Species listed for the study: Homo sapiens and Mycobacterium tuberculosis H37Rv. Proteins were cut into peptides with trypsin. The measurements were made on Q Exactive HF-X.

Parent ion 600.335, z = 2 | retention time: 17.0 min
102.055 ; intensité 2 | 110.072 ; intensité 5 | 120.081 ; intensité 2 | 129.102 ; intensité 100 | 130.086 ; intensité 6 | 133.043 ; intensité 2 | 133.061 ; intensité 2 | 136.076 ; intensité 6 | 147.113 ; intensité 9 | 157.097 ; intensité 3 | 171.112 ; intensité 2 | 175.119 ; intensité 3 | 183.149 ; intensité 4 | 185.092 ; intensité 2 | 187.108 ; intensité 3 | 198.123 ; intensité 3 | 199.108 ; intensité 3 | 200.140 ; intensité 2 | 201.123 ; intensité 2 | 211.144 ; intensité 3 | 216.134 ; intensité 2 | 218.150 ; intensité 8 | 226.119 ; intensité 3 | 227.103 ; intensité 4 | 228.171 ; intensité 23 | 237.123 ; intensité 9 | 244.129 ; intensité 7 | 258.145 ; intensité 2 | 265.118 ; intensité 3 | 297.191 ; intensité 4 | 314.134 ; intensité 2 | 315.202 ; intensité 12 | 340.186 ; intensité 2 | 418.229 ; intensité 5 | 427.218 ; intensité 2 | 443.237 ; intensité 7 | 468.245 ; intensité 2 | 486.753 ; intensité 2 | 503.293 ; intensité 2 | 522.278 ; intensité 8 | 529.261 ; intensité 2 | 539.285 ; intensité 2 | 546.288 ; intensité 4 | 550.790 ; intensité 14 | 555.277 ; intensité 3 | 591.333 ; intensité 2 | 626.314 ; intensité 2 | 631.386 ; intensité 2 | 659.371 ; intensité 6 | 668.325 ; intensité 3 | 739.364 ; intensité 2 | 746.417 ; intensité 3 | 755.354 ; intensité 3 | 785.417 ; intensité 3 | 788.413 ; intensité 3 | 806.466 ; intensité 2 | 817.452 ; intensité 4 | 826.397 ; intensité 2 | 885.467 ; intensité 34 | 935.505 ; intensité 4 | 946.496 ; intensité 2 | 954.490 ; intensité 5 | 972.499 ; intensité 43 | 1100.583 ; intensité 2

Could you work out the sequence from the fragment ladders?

At charge 2+, a precursor m/z of 600.335 gives a neutral mass of 1198.655 Da.

y ladder from the C-terminus, baseline water + proton = 19.018:
y1 147.113: +128.095 = K
y2 218.150: +71.037 = A
y4 418.229: +200.079 = a mass that would fit A + E
y5 546.288: +128.059 = Q
y6 659.371: +113.083 = L/I
y7 788.413: +129.042 = E
y8 885.467: +97.054 = P
y9 972.499: +87.032 = S
From: last y ion; to: whole peptide (MH+); difference: 227.16 = a mass that would fit K + V

b ions, from the N-terminus, starting at a proton (1.007):
b2 228.171: +227.164 = a mass that would fit K + V
b3 315.202: +87.031 = S

Combined: <227.164>SPELQ<200.079>AK. These steps give only the mass of each gap. Any L could be I.

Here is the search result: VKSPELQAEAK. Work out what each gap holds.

227.164 Da is VK, whose residues add up to 227.163.
200.079 Da is AE, whose residues add up to 200.080.
Peptide mass: 1198.656 Da (calculated).

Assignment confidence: confident, 99%
Fragment matches: E immonium 102.06; y1-H2O 129.10; y1-NH3 130.09; y1 147.11; SP-CO internal 157.10; SP internal 185.09; KS-H2O internal 198.12; PE-CO internal 199.11; y2-H2O 200.14; y2-NH3 201.12; b2-NH3 211.14; KS internal 216.13; y2 218.15; PE internal 227.10; b2 228.17; b3-H2O 297.19; SPE internal 314.13; b3 315.20; PEL internal 340.19; y4 418.23; SPEL internal 427.22; y8^2 443.24; PELQ internal 468.25; y9^2 486.75; y5-NH3 529.26; PELQA internal 539.29; y5 546.29; p-H2O^2 591.33; y6 659.37; PELQAE internal 668.33; y7 788.41; y8 885.47; y9-H2O 954.49; y9 972.50